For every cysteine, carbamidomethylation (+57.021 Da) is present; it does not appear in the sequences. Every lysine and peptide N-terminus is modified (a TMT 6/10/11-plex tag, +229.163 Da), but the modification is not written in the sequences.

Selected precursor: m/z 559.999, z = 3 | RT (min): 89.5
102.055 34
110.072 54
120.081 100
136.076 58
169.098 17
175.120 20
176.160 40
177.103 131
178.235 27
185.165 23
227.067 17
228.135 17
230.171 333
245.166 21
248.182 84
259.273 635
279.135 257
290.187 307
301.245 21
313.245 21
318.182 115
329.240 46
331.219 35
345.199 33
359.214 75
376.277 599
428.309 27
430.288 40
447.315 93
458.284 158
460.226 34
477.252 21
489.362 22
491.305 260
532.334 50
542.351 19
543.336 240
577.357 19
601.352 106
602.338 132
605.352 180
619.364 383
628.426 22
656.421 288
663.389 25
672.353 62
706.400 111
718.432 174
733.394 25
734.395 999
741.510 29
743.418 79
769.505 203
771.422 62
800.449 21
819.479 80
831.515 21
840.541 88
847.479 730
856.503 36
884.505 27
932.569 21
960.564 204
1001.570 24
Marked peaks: y1 376.277, y2 491.305, y3 619.364, y4 718.432, y5 831.515, b1 359.214, b2 458.284, b3 605.352, b4 734.395, b5 847.479, b6 960.564, y3-H2O 601.352, y3-NH3 602.338, a1 331.219, a2 430.288, a3 577.357, a4 706.400, a5 819.479, a6 932.569, int. VQ 228.135, E immonium 102.055, F immonium 120.081, intact tag 230.171
First choice: EVFELLVQDK (near certain)
Calculated monoisotopic mass: 1676.9755 Da; Explained intensity: 58%; Backbone bonds with an ion: 9 of 9; Protein: Spore germination protein GerE (gerE, P11470); Species: Bacillus subtilis; Observed mass: 1676.975 Da

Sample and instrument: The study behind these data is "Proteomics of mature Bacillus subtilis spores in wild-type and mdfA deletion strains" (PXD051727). Source species: Bacillus subtilis PY79. Experimental condition: strain: PY79; material: mature spores; extract: high pH reversed-phase peptide fraction; fraction: 4. Enzyme used for proteolysis: trypsin. Source instrument: Orbitrap Fusion.